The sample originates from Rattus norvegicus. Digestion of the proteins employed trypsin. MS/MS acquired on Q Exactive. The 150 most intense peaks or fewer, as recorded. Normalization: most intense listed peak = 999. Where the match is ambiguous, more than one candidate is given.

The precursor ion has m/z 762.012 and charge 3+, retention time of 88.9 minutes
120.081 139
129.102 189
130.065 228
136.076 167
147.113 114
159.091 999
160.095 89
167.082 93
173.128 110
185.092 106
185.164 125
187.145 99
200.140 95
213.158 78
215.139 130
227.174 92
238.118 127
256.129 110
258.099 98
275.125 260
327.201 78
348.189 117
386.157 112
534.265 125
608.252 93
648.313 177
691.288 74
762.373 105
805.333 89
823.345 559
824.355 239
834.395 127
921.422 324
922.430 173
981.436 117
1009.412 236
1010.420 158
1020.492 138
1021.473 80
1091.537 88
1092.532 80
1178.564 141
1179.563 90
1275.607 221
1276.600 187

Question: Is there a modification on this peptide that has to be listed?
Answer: No, none to report.

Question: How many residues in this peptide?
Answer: Peptide length = 19 residues.

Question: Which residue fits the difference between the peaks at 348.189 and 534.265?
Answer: The gap amounts to 186.076; the matching residue is tryptophan (W) at residue mass 186.079.

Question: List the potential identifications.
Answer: HHEGFTNWPSAVSWNWNSK
Match confidence: 0.99
Could also be: none

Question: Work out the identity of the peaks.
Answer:
120.081	immonium F
129.102	y1-H2O
147.113	y1
159.091	immonium W
160.095	immonium W iso1
167.082	internal-PS-H2O
185.092	internal-PS
238.118	internal-PSA-H2O
256.129	internal-PSA
275.125	b2
348.189	y3
386.157	b3-H2O
534.265	y4
608.252	b5
648.313	y5
691.288	b6-H2O
805.333	b7-H2O
823.345	b7
824.355	b7 iso1
834.395	y6
921.422	y7
922.430	y7 iso1
981.436	a8
1009.412	b8
1010.420	b8 iso1
1020.492	y8
1091.537	y9
1092.532	y9 iso1
1178.564	y10
1179.563	y10 iso1
1275.607	y11
1276.600	y11 iso1